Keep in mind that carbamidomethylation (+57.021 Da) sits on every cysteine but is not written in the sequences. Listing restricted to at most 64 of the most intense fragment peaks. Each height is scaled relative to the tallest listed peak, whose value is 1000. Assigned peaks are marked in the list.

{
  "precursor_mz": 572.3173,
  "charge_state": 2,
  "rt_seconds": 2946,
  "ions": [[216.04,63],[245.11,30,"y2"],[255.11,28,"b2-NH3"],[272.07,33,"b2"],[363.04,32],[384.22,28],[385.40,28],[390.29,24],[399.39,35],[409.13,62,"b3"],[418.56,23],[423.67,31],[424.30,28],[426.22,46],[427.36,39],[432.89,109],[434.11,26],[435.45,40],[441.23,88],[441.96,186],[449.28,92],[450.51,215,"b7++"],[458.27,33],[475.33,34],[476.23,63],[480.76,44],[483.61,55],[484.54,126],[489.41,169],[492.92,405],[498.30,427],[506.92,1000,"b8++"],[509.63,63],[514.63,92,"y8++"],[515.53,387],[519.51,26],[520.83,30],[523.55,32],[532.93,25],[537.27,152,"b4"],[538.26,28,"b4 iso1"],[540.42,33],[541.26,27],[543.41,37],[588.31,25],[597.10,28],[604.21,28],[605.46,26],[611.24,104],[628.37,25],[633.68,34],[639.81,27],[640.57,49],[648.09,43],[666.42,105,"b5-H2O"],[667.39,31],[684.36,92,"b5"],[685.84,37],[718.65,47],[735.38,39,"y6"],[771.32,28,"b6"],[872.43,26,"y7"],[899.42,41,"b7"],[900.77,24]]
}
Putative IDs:
#1 DRHKFSQIL (confident, 99%)
Share of listed intensity explained: 36% | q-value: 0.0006 | Source protein: Carbamoyl phosphate synthase arginine-specific large chain, mitochondrial (arg4, O94313) | Species: Schizosaccharomyces pombe | Observed mass: 1142.620 Da

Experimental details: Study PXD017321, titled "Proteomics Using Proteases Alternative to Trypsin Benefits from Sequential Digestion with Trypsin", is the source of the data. Sample organism: Schizosaccharomyces pombe OY26. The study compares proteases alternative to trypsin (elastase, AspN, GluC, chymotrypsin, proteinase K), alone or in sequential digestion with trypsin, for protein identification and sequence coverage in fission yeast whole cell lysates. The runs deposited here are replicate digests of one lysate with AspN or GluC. Sample conditions: strain: oy26; material: whole cell lysate; extract: in-gel digest with AspN. Digest: Asp-N. These are CID spectra acquired on LTQ Orbitrap Elite. Fragment m/z values are accurate only to about 0.5.